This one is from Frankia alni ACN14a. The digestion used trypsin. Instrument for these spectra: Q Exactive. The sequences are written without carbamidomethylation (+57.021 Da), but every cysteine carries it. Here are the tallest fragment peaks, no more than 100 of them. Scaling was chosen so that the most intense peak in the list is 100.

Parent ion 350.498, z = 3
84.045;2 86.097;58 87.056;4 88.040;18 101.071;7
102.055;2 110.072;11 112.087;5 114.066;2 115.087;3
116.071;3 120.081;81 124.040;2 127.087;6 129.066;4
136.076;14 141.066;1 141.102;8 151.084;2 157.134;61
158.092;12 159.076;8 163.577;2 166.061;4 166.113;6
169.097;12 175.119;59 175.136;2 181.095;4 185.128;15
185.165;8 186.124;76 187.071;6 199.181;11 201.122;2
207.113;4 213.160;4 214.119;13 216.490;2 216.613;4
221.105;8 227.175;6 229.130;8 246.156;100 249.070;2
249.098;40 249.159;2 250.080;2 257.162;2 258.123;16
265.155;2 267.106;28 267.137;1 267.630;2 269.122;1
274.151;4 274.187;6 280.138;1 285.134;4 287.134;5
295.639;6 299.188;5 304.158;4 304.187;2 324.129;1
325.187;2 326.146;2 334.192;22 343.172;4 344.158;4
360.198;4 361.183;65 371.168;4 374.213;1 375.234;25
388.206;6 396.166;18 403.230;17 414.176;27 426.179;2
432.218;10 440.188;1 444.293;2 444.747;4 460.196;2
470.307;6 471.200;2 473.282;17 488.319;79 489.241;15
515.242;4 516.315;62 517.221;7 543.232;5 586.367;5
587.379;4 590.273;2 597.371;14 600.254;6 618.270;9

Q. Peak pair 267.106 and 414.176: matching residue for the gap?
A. A gap of 147.070 fits phenylalanine (F), residue mass 147.068.

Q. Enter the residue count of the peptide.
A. Its length is 9 residues.

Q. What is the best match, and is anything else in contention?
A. EHFFGADAR [firm, 99%]

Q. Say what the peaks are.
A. 84.045 E-H2O immonium, 88.040 D immonium, 101.071 int. GA-CO, 102.055 a1, 110.072 H immonium, 112.087 R-NH3 immonium, 120.081 F immonium, 129.066 int. GA, 158.092 y1-NH3, 159.076 int. AD-CO, 175.119 y1, 181.095 y3++, 187.071 int. AD, 216.613 y4++, 229.130 y2-NH3, 246.156 y2, 249.098 b2-H2O, 267.106 b2, 285.134 int. HF, 343.172 y3-H2O, 344.158 y3-NH3, 361.183 y3, 396.166 b3-H2O, 414.176 b3, 432.218 y4, 489.241 y5, 543.232 b4-H2O, 590.273 a5, 600.254 b5-H2O, 618.270 b5

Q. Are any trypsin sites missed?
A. Missed cleavages: none.

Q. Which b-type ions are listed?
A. b2, b3 and b5.

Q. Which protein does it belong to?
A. Pyruvate dehydrogenase E1 component (aceE, Q0RFQ0), residues 355 to 363.

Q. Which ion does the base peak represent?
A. m/z 246.156 corresponds to y2, i.e. the last 2 residues (AR), charge 1+.